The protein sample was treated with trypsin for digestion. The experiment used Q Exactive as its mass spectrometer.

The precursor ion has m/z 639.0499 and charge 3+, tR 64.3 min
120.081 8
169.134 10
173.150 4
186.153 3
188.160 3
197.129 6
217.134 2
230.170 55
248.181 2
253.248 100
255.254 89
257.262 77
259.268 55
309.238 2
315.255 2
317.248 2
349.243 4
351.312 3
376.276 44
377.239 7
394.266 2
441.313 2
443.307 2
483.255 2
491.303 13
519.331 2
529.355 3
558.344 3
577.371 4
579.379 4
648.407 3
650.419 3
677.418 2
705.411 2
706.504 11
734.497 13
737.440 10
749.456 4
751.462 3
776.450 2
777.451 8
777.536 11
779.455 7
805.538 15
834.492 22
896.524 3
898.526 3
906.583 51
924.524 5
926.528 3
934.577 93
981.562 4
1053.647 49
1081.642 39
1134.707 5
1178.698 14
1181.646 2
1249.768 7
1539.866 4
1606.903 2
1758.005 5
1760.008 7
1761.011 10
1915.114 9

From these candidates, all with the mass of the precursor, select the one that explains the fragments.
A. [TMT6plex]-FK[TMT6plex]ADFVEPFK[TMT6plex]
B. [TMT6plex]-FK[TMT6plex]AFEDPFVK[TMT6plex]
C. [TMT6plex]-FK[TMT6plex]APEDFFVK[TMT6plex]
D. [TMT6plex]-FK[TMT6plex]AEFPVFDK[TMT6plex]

D, sequence [TMT6plex]-FK[TMT6plex]AEFPVFDK[TMT6plex].

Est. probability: 0.99
Identified fragments:
- imm. F, 120.081
- tag ion, 230.170
- a1+, 349.243
- y1+, 376.276
- b1+, 377.239
- b3-H2O++, 394.266
- y2+, 491.303
- int(K[TMT6plex]AE), 558.344
- int(K[TMT6plex]AEF), 705.411
- a2+, 706.504
- b2+, 734.497
- y4+, 737.440
- a3+, 777.536
- b3+, 805.538
- y5+, 834.492
- a4+, 906.583
- b4+, 934.577
- y6+, 981.562
- a5+, 1053.647
- b5+, 1081.642
- b6+, 1178.698
- y8+, 1181.646
- b9+, 1539.866